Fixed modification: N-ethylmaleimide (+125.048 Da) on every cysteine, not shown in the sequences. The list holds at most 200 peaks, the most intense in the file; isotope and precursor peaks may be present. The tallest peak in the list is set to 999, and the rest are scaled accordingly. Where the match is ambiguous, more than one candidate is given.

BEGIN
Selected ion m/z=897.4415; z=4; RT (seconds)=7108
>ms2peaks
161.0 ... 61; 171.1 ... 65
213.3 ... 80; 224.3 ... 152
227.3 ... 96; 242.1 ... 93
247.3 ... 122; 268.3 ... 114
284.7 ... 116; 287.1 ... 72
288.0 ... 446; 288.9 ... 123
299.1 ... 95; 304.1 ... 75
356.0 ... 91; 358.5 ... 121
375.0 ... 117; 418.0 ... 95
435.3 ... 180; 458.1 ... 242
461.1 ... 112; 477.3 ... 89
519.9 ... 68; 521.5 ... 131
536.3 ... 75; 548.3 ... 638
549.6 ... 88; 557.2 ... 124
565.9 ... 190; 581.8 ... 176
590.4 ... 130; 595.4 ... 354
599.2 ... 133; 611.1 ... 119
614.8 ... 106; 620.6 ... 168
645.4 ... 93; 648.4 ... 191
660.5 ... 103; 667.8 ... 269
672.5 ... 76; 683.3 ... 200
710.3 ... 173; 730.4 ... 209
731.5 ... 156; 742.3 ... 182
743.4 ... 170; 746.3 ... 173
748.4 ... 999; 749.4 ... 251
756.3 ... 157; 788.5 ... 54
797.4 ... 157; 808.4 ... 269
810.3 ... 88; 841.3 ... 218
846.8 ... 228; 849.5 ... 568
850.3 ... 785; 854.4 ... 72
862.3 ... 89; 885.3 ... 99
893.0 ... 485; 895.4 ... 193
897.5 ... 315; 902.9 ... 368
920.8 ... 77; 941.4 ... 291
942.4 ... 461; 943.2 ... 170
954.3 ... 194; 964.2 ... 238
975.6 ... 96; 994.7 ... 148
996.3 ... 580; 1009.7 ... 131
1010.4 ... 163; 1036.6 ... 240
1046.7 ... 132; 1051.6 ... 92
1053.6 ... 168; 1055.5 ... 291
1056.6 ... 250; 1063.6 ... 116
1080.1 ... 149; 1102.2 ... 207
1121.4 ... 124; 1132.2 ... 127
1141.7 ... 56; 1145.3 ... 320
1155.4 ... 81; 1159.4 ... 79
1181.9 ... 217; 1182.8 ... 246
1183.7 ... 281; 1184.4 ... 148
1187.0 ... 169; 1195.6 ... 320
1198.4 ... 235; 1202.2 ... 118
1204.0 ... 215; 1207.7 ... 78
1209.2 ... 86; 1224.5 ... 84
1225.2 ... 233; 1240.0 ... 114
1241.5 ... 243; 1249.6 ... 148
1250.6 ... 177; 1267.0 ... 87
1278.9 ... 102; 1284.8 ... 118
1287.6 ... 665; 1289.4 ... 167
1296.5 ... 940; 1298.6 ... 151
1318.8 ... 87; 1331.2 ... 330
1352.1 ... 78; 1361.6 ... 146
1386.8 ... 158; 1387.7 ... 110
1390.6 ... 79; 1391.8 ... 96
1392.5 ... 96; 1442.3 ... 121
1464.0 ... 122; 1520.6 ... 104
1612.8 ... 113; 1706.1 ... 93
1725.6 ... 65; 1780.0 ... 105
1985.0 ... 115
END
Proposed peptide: KLADQCTGLQGFLVFHSFGGGTGSGFTSLLMER, probability 0.99
Modifications: only the fixed ones
Elemental formula: C160H244N42O48S2
Matched intensity: 31%
Residues whose order the peaks leave open: K1-L2, A3-T7, G11-V14, H16-G21, G23-S24, S28-L29, E32-R33
Matched peaks:
| m/z | ion |
|---|---|
| 242.1 | b2 |
| 287.1 | y2-NH3 |
| 304.1 | y2 |
| 435.3 | y3 |
| 548.3 | y4 |
| 730.4 | y6-H2O |
| 748.4 | y6 |
| 749.4 | y6 isotope |
| 756.3 | a6 |
| 849.5 | y7 |
| 893.0 | precursor-H2O(4+) |
| 920.8 | y18(2+) |
| 942.4 | b8 |
| 943.2 | b8 isotope |
| 994.7 | y19(2+) |
| 996.3 | y8 |
| 1053.6 | y9 |
| 1055.5 | b9 |
| 1145.3 | b21(2+) |
| 1183.7 | b10 |
| 1195.6 | b22(2+) |
| 1296.5 | b25(2+) |
| 1298.6 | y12 |
| 1352.1 | y26(2+) |
| 1520.6 | b29(2+) |

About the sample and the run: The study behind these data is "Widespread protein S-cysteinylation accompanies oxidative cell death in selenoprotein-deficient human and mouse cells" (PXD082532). The study's record names Homo sapiens and Mus musculus. Experimental condition: extract: in-gel tryptic digest. The proteins underwent trypsin digestion. Instrument: Orbitrap Fusion Lumos (fragmentation by HCD). The fragment scans are low resolution (about ±0.5 m/z).